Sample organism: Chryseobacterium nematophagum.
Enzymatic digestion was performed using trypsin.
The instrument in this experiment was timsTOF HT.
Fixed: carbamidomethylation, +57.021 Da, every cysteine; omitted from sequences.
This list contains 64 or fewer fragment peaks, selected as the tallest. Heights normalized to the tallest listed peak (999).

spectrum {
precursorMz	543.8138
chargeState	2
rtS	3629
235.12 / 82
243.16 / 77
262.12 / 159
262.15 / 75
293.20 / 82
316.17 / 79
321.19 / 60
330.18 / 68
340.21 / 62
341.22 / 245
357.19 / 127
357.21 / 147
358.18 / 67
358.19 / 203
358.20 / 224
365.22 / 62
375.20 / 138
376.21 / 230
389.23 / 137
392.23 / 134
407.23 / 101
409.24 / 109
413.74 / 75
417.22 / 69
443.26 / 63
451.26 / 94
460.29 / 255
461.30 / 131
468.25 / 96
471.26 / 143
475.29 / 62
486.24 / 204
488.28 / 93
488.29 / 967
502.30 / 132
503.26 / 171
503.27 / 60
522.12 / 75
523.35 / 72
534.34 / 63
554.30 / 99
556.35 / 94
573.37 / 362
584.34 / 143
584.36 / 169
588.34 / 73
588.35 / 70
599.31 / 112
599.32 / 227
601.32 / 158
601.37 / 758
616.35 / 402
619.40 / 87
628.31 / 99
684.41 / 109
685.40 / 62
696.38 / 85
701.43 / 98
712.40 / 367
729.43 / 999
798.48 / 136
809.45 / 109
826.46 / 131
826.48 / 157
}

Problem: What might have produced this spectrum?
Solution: ILNFLQPIE
Reliability: 0.99

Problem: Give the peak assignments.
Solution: y3 +PIE (358.20), b3 +ILN (341.22), b4 +F (488.29), b5 +L (601.37), b6 +Q (729.43), b7 +P (826.48), y4-H2O (468.25), b4-NH3 (471.26), b5-NH3 (584.34), b6-NH3 (712.40), b7-NH3 (809.45), a6 (701.43), internal LNF (375.20)

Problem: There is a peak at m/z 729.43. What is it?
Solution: m/z 729.43 = b6; the first 6 residues (ILNFLQ), charge 1+.

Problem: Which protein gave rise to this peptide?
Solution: Uncharacterized protein (D1632_11755, A0A3M7L6F0), residues 270 to 278.

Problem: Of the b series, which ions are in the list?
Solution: b3, b4, b5, b6 and b7.

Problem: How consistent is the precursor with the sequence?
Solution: Error +0.9 ppm vs. calculated m/z 543.8133.